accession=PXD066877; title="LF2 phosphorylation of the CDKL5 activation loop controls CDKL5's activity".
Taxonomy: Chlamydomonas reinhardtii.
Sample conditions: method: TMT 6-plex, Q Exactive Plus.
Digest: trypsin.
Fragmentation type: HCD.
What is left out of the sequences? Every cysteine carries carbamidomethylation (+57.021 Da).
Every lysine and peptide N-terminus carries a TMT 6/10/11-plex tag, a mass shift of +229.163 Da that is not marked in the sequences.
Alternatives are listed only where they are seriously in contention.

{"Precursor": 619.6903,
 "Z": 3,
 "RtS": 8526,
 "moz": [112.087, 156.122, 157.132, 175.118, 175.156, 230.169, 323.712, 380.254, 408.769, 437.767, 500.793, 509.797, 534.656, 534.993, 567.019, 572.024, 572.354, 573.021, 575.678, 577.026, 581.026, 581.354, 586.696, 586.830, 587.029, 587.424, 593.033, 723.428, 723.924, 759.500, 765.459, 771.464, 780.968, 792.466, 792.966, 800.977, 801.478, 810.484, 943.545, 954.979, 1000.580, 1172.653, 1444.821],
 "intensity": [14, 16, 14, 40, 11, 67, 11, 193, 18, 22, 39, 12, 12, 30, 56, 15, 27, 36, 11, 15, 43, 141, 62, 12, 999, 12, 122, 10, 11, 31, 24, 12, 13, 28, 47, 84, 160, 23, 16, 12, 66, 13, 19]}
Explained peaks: 175.118: y_1 +R, 323.712: y_3 2+ +NK, 759.500: y_4 +I, 380.254: y_4 2+, 437.767: y_5 2+ +D, 587.424: b_1 +K, 408.769: b_3 2+ +TQ, 943.545: y_6-H3PO4, 1172.653: y_8-H3PO4, 586.830: y_8-H3PO4 2+, 1000.580: b_5-H3PO4, 500.793: b_5-H3PO4 2+, 587.029: parent-H3PO4 3+, 112.087: imm. R-NH3, 230.169: cleaved tag
Candidates, best first:
  KTQS[+79.9663]DINKR (very high)
PTMs: phosphorylation on S4
Calculated monoisotopic mass: 1856.0489 Da
Precursor mass error: +0.1 ppm
Matched intensity: 59%
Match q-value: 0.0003
Protein match: Uncharacterized protein (CHLRE_16g682850v5, A0A2K3CUY1)
Residues: 8-16
Observed mass: 1856.049 Da
Residues whose order the peaks leave open: T2-Q3, N7-K8